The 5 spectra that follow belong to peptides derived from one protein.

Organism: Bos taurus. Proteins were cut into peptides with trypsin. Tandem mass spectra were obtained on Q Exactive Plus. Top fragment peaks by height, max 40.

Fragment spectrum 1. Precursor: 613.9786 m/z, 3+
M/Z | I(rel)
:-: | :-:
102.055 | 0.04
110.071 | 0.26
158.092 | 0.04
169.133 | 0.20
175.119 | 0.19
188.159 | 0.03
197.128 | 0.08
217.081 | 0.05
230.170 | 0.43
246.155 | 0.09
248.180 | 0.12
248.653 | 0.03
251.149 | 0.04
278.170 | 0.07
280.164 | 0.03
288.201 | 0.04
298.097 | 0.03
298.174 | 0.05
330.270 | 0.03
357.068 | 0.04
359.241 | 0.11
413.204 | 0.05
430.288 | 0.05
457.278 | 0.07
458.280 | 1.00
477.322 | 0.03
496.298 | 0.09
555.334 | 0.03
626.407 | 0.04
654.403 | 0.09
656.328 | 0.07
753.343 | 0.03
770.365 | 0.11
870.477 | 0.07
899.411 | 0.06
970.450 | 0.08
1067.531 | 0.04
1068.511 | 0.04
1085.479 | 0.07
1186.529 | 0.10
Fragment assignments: 175.119 y(1) | 246.155 y(2) | 359.241 y(3) | 496.298 y(4) | 248.653 y(4)^2 | 656.328 y(5) | 770.365 y(6) | 899.411 y(7) | 970.450 y(8) | 1085.479 y(9) | 1186.529 y(10) | 458.280 b(1) | 555.334 b(2) | 278.170 b(2)^2 | 654.403 b(3) | 870.477 b(5) | 158.092 y(1)-NH3 | 753.343 y(6)-NH3 | 430.288 a(1) | 626.407 a(3) | 169.133 PV-CO internal | 197.128 PV internal | 217.081 TD internal | 251.149 HL internal | 280.164 PVT-H2O internal | 298.097 C[Carbamidomethyl]H internal | 298.174 PVT internal | 413.204 PVTD internal | 102.055 imm. E | 110.071 imm. H | 230.170 cleaved tag
Possible identities:
1. [TMT6plex]-K[Succinyl]PVTDAENC[Carbamidomethyl]HLAR - 0.90

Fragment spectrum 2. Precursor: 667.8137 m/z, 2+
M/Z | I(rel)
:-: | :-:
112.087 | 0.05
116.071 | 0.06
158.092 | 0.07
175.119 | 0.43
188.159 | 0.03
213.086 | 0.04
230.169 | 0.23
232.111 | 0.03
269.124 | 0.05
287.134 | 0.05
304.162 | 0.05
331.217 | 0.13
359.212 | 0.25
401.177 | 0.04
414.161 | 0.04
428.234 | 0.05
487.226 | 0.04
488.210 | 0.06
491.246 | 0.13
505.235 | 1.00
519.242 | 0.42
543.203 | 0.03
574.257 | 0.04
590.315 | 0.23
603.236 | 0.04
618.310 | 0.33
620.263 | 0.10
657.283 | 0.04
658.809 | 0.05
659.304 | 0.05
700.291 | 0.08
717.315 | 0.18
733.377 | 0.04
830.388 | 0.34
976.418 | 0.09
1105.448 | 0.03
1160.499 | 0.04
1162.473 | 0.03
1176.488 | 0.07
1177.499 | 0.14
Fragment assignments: 175.119 y(1) | 304.162 y(2) | 505.235 y(4) | 620.263 y(5) | 717.315 y(6) | 976.418 y(8) | 359.212 b(1) | 519.242 b(2) | 618.310 b(3) | 830.388 b(5) | 1160.499 b(8) | 158.092 y(1)-NH3 | 287.134 y(2)-NH3 | 401.177 y(3)-NH3 | 487.226 y(4)-H2O | 488.210 y(4)-NH3 | 603.236 y(5)-NH3 | 700.291 y(6)-NH3 | 331.217 a(1) | 491.246 a(2) | 590.315 a(3) | 658.809 precursor-H2O^2 | 659.304 precursor-NH3^2 | 213.086 PN[Deamidated] internal | 414.161 PN[Deamidated]SN internal | 543.203 PN[Deamidated]SNE internal | 112.087 imm. R-NH3 | 230.169 cleaved tag
Possible identities:
1. [TMT6plex]-EC[Carbamidomethyl]VPN[Deamidated]SNER - 0.99

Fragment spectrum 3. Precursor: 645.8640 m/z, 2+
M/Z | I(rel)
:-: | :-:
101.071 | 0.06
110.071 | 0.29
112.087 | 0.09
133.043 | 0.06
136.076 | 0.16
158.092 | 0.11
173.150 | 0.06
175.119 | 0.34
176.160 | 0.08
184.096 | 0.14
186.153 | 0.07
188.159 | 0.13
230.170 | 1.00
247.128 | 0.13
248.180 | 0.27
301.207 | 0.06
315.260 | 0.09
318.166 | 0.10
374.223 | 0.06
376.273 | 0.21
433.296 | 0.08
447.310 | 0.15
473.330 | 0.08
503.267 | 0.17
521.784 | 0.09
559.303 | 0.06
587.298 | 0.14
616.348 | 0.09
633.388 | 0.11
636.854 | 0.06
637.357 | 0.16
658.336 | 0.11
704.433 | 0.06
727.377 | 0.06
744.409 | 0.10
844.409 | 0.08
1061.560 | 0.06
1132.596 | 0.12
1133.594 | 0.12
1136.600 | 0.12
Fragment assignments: 376.273 y(1) | 447.310 y(2) | 633.388 y(3) | 587.298 b(3) | 658.336 b(4) | 844.409 b(5) | 559.303 a(3) | 636.854 precursor-H2O^2 | 230.170 cleaved tag
Possible identities:
1. [TMT6plex]-NNEAWAK[TMT6plex] - 0.95

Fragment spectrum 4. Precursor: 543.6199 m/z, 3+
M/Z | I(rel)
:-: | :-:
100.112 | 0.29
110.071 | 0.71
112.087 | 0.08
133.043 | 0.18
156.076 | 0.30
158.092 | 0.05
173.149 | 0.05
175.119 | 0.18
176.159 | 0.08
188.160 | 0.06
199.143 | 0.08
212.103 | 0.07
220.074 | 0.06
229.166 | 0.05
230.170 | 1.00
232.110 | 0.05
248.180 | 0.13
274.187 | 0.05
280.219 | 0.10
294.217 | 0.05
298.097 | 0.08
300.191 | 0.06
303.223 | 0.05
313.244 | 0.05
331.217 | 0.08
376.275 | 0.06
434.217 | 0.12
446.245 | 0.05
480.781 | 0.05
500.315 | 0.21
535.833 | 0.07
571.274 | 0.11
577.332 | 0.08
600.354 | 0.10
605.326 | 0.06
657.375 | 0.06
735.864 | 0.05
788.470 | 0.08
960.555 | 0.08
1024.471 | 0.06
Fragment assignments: 156.076 y(1) | 294.217 b(1)^2 | 500.315 b(5)^2 | 535.833 b(6)^2 | 600.354 b(7)^2 | 657.375 b(8)^2 | 298.097 y(2)-H2O | 110.071 imm. H | 133.043 imm. C(cam) | 230.170 cleaved tag
Possible identities:
1. [TMT6plex]-K[TMT6plex]PVTDAENC[Carbamidomethyl]H - 0.99

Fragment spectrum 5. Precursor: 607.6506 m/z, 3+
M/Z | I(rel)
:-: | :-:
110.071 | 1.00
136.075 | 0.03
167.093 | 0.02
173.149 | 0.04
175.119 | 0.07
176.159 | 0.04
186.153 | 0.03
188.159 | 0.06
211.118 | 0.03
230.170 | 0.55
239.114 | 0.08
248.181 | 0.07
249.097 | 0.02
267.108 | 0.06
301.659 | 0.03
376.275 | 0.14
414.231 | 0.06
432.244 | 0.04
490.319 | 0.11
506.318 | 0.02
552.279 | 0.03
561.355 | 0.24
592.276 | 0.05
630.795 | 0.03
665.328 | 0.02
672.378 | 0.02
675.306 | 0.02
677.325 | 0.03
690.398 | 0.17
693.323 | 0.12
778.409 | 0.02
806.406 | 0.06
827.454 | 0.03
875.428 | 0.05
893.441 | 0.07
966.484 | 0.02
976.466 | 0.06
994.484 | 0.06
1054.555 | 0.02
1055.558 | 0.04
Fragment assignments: 376.275 y(1) | 490.319 y(2) | 561.355 y(3) | 690.398 y(4) | 827.454 y(5) | 414.231 y(5)^2 | 432.244 b(1) | 592.276 b(2) | 693.323 b(3) | 806.406 b(4) | 893.441 b(5) | 994.484 b(6) | 630.795 b(8)^2 | 675.306 b(3)-H2O | 875.428 b(5)-H2O | 976.466 b(6)-H2O | 665.328 a(3) | 778.409 a(4) | 966.484 a(6) | 211.118 TH-CO internal | 239.114 TH internal | 249.097 HE-H2O internal | 267.108 HE internal | 110.071 imm. H | 230.170 cleaved tag
Possible identities:
1. [TMT6plex]-W[Oxidation]C[Carbamidomethyl]TISTHEANK[TMT6plex] - 0.90

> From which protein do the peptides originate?
Serotransferrin (TF, Q29443).

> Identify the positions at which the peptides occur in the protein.
WCTISTHEANK (27-37), ECVPNSNER (531-539), NNEAWAK (572-578), KPVTDAENCH (595-604), KPVTDAENCHLAR (595-607).

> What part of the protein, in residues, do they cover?
They cover 40 of 704 residues (6%).